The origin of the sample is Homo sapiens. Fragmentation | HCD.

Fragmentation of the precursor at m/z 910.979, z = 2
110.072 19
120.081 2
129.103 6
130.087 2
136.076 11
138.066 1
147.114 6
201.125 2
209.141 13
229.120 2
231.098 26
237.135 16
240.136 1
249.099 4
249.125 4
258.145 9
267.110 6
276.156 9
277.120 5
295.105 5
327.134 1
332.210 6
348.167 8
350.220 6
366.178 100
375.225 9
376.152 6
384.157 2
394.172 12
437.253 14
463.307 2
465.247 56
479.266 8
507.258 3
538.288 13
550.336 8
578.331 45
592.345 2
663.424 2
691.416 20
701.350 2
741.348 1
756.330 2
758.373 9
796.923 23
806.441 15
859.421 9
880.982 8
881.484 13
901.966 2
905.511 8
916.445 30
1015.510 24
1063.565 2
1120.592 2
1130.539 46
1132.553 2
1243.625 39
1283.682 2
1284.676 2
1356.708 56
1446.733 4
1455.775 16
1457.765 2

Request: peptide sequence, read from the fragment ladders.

Precursor at m/z 910.979 and 2+, hence neutral mass 1819.943 Da.

y series, read from the C-terminus, beginning at water plus a proton (19.018):
y1 147.114: +128.096 = K
y2 276.156: +129.042 = E
y3 375.225: +99.069 = V
y4 538.288: +163.063 = Y
y5 701.350: +163.062 = Y
y6 758.373: +57.023 = G
y7 859.421: +101.048 = T
y8 916.445: +57.024 = G
y9 1015.510: +99.065 = V
y10 1130.539: +115.029 = D
y11 1243.625: +113.086 = L/I
y12 1356.708: +113.083 = L/I
y13 1455.775: +99.067 = V
Last y -> MH+ (whole peptide): 365.18 = residues left unassigned

With a proton (1.007) as the starting point, the b ladder from the N-terminus reads:
b2 229.120: +228.113 = possibly D + L/I, or E + V, or M + P (order not shown)
b3 366.178: +137.058 = H
b4 465.247: +99.069 = V
b5 578.331: +113.084 = L/I
b6 691.416: +113.085 = L/I
b7 806.441: +115.025 = D
b8 905.511: +99.070 = V
b ion 1446.733: +541.222 = residues left unassigned
Spacing between the final b ion and MH+ minus water: 356.21 = residues left unassigned

What the steps support is <228.113>HVLLDVGTGYYVEK; they leave the rest open. Leu and Ile weigh the same, so both are written L.

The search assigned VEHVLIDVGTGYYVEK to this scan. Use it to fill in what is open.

VE weighs 228.111, for the gap of 228.113.
Total: 1819.936 Da calculated, 1819.943 Da from the precursor.

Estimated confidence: 99%
Assignments:
  110.072 immonium H
  129.103 y1-H2O+
  130.087 y1-NH3+
  136.076 immonium Y
  147.114 y1+
  201.125 a2+
  209.141 int(HV-CO)
  229.120 b2+
  237.135 int(HV)
  249.099 int(EH-H2O)
  258.145 y2-H2O+
  267.110 int(EH)
  276.156 y2+
  327.134 int(YY)
  348.167 b3-H2O+
  350.220 int(HVL)
  366.178 b3+
  375.225 y3+
  384.157 int(GYY)
  437.253 a4+
  463.307 int(HVLI)
  465.247 b4+
  479.266 int(EHVL)
  538.288 y4+
  550.336 a5+
  578.331 b5+
  663.424 a6+
  691.416 b6+
  701.350 y5+
  741.348 y6-NH3+
  758.373 y6+
  796.923 y14++
  806.441 b7+
  859.421 y7+
  901.966 p-H2O++
  905.511 b8+
  916.445 y8+
  1015.510 y9+
  1130.539 y10+
  1243.625 y11+
  1356.708 y12+
  1446.733 b13+
  1455.775 y13+